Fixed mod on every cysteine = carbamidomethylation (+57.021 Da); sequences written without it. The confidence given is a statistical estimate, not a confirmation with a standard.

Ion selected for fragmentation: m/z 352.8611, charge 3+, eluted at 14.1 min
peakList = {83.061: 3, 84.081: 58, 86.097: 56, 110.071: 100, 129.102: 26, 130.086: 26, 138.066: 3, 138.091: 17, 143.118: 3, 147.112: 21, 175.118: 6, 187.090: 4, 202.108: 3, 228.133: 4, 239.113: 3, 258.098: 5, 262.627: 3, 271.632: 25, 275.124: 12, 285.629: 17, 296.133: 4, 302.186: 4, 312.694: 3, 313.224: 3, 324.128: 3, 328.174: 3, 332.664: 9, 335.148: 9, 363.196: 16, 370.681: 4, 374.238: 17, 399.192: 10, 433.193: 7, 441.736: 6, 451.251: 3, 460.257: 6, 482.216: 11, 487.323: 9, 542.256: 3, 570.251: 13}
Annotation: 147.112 y1, 374.238 y4, 487.323 y5, 312.694 y6++, 460.257 y9++, 275.124 b2, 138.066 b2++, 433.193 b4, 570.251 b5, 285.629 b5++, 370.681 b7++, 399.192 b8++, 129.102 y1-H2O, 130.086 y1-NH3, 451.251 y9-H2O++, 542.256 a5, 228.133 int. IGG, 239.113 int. HT, 296.133 int. HTG, 84.081 K-NH3 immonium, 86.097 L/I immonium, 110.071 H immonium
Assignment: HHTGHIGGIK
Probability: 0.99
Competing matches: n/a
Mods: none | Formula: C46H73N17O12 | Precursor mass error: -0.9 ppm | Cleavages seen: 8 of 9 | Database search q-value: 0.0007 | Cleavage: one end was not made by the enzyme | Residues the ladder does not order: T3-G4

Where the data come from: The sample: method: data-dependent acquisition. Enzymatic digestion was performed using trypsin. MS/MS fragmentation: HCD.